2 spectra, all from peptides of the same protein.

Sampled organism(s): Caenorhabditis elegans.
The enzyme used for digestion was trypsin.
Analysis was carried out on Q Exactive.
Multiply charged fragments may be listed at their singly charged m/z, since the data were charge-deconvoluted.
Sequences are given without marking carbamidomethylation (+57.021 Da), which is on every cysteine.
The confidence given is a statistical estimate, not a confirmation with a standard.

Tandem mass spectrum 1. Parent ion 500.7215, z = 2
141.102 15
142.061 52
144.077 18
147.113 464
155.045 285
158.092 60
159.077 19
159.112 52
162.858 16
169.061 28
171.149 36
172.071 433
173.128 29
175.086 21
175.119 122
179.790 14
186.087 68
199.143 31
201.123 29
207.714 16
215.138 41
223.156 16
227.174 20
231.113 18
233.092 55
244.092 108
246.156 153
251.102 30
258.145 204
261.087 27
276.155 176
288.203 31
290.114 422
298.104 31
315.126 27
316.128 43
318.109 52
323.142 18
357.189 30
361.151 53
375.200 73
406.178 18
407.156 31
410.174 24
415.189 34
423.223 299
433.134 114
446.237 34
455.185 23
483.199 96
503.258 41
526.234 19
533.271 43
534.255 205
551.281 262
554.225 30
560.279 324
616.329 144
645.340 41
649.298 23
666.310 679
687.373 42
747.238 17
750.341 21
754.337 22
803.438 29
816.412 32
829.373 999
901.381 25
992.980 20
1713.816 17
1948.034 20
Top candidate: GNYDQFEK 0.99
Ions assigned: 147.113 = y1 | 276.155 = y2 | 423.223 = y3 | 551.281 = y4 | 666.310 = y5 | 829.373 = y6 | 415.189 = y6²⁺ | 172.071 = b2 | 258.145 = y2-H2O | 533.271 = y4-H2O | 534.255 = y4-NH3 | 155.045 = b2-NH3 | 318.109 = b3-NH3 | 433.134 = b4-NH3 | 144.077 = a2 | 244.092 = DQ internal | 407.156 = YDQ internal | 554.225 = YDQF internal

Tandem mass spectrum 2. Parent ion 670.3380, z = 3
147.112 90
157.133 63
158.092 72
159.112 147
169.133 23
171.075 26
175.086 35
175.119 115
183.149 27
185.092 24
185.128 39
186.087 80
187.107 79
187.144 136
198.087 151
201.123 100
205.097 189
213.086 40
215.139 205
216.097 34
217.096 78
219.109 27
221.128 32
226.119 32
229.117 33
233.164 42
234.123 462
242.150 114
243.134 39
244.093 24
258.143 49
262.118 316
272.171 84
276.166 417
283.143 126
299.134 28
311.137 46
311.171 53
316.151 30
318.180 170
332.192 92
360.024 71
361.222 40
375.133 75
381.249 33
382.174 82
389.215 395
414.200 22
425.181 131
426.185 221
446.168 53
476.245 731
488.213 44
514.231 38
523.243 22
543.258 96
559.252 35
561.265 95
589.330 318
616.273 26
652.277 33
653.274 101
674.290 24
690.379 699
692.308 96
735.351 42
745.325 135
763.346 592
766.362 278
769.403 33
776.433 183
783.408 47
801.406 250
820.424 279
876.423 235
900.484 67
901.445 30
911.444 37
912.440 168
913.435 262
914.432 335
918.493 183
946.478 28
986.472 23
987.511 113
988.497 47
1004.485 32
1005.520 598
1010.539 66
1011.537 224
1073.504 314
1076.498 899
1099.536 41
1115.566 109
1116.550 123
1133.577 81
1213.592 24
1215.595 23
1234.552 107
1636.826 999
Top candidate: FGLAGDMALQSVETLSGGQK 0.99
Ions assigned: 147.112 = y1 | 332.192 = y3 | 476.245 = y5 | 589.330 = y6 | 690.379 = y7 | 918.493 = y9 | 1005.520 = y10 | 1133.577 = y11 | 205.097 = b2 | 318.180 = b3 | 389.215 = b4 | 561.265 = b6 | 692.308 = b7 | 763.346 = b8 | 876.423 = b9 | 1004.485 = b10 | 258.143 = y2-NH3 | 801.406 = y8-H2O | 900.484 = y9-H2O | 987.511 = y10-H2O | 988.497 = y10-NH3 | 1115.566 = y11-H2O | 1116.550 = y11-NH3 | 543.258 = b6-H2O | 674.290 = b7-H2O | 745.325 = b8-H2O | 986.472 = b10-H2O | 1073.504 = b11-H2O | 361.222 = a4 | 735.351 = a8 | 157.133 = LA-CO internal | 158.092 = GQ-CO internal | 159.112 = SV-CO internal | 185.128 = LA internal | 186.087 = GQ internal | 187.107 = SV internal | 187.144 = TL-CO internal | 198.087 = QS-H2O internal | 201.123 = LS internal | 215.139 = TL internal | 216.097 = QS internal | 229.117 = VE internal | 242.150 = LQ internal | 244.093 = AGD internal | 316.151 = SVE internal | 375.133 = AGDM internal

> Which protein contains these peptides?
ABC transporter domain-containing protein (abcf-3, Q20306).

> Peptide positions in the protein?
GNYDQFEK (412-419), FGLAGDMALQSVETLSGGQK (602-621).

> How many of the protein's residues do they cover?
Covered: 28 of 712 residues = 4%.